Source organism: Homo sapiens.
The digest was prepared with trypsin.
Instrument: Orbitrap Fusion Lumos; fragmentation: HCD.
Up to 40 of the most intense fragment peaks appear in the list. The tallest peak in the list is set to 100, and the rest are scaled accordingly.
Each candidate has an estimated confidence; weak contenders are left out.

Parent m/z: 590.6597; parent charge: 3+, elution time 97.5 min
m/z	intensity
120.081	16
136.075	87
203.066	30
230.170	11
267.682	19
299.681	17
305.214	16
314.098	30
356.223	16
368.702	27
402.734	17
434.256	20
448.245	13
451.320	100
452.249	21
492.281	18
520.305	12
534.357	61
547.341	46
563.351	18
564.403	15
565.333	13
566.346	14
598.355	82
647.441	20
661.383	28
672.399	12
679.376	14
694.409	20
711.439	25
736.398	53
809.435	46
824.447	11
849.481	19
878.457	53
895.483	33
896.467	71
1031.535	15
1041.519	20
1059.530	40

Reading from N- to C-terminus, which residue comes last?
K = lysine.

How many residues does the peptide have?
Number of residues: 9.

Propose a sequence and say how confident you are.
(+304.21)-EIFDSYIM(+15.99)K(+304.21) [99%]

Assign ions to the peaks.
120.081 is F immonium, 136.075 is Y immonium, 203.066 is int DS, 267.682 is y2-CH4SO++, 299.681 is y2++, 305.214 is tag ion, 356.223 is y3++, 434.256 is b1, 451.320 is y1, 534.357 is y2-CH4SO, 547.341 is b2, 598.355 is y2, 647.441 is y3-CH4SO, 694.409 is b3, 711.439 is y3, 809.435 is b4, 878.457 is b5-H2O, 896.467 is b5, 1031.535 is a6, 1041.519 is b6-H2O, 1059.530 is b6

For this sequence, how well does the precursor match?
Referenced to the computed m/z of 590.6595, the error is +0.3 ppm.

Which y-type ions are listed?
y1, y2 and y3.

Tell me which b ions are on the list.
b1, b2, b3, b4, b5 and b6.

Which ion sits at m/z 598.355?
It is y2 at m/z 598.355: the last 2 residues (MK), charge 1+.